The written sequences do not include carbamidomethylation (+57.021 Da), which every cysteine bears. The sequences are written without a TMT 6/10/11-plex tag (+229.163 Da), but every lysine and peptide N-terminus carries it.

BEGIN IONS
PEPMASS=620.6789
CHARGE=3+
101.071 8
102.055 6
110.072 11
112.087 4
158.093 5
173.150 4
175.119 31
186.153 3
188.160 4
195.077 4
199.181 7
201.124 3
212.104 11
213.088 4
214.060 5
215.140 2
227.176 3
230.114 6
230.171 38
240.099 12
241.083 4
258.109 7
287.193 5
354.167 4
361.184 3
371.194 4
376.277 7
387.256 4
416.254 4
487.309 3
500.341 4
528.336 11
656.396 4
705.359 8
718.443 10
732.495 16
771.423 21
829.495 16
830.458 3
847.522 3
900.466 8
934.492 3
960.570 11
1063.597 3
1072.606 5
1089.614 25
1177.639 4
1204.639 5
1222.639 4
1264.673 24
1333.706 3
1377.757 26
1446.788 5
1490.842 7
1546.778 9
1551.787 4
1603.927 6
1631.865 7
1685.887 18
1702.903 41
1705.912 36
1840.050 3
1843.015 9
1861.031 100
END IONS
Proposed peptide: GQLQDELEKGER, probability 0.99
Formula: C73[13C]8H136N20[15N]2O27; Monoisotopic mass: 1859.0154 Da; Mass error: -0.3 ppm; Matched intensity: 31%; Residues whose order the peaks leave open: Q2-L3, L7-E8, G10-E11
Assignments: 175.12 y1 | 361.18 y3 | 718.44 y4 | 960.57 y6 | 1089.61 y7 | 1204.64 y8 | 287.19 b1 | 528.34 b3 | 656.40 b4 | 771.42 b5 | 900.47 b6 | 158.09 y1-NH3 | 830.46 y5-NH3 | 387.26 a2 | 500.34 a3 | 101.07 imm(Q) | 102.06 imm(E) | 112.09 imm(R-NH3) | 230.17 cleaved tag

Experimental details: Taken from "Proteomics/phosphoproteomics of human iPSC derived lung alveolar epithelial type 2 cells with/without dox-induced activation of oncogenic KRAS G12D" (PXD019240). Sample: Homo sapiens. The sample: strain: iPSC line with NKX2-1 GFP and SFTPC tdTomato reporters; material: iPSC-derived alveolar epithelial type 2 cells; genotype: doxycycline-inducible KRAS G12D in AAVS1; extract: whole proteome; tmt mix: doxycycline vs vehicle. Proteolytic enzyme: trypsin. Instrument = Q Exactive HF-X. Where isotope peaks gave a fragment's charge, it was converted to its singly charged m/z.